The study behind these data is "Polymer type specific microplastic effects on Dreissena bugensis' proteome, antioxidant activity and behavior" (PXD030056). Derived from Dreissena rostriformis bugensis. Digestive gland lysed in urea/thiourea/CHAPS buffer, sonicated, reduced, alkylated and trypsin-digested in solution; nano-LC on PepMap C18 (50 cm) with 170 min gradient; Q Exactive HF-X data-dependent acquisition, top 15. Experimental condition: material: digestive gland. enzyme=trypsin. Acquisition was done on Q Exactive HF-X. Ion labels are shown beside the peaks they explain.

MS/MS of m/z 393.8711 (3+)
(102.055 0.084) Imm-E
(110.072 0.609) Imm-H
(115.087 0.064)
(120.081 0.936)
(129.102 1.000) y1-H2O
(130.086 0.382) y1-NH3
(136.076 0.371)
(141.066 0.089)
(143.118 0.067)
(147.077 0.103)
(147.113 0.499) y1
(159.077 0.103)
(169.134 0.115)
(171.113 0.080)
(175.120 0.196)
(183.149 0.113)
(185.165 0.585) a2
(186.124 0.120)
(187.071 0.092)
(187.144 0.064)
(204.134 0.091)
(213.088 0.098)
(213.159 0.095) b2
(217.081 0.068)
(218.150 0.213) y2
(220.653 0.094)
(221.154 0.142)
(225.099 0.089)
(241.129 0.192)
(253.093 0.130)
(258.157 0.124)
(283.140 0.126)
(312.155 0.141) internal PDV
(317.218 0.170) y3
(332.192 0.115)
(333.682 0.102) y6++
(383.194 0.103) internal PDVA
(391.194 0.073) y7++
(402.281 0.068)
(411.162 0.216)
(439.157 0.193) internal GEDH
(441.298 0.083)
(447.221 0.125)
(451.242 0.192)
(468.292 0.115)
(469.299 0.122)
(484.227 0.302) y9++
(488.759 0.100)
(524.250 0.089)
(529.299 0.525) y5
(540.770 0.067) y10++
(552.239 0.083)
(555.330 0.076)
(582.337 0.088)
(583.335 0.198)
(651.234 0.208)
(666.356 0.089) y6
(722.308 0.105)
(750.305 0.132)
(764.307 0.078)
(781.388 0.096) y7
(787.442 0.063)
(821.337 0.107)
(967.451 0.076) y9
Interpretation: VLGEDHPDVAK [almost certain, 99%]
Molecular formula: C51H82N14O18
Calculated monoisotopic mass: 1178.5932 Da
Precursor mass error: -1.4 ppm
Matched intensity: 47%
Cleavages seen: 8 of 10
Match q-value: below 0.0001
Source protein: Kinesin light chain (DPMN_096272, A0A9D4R5A3)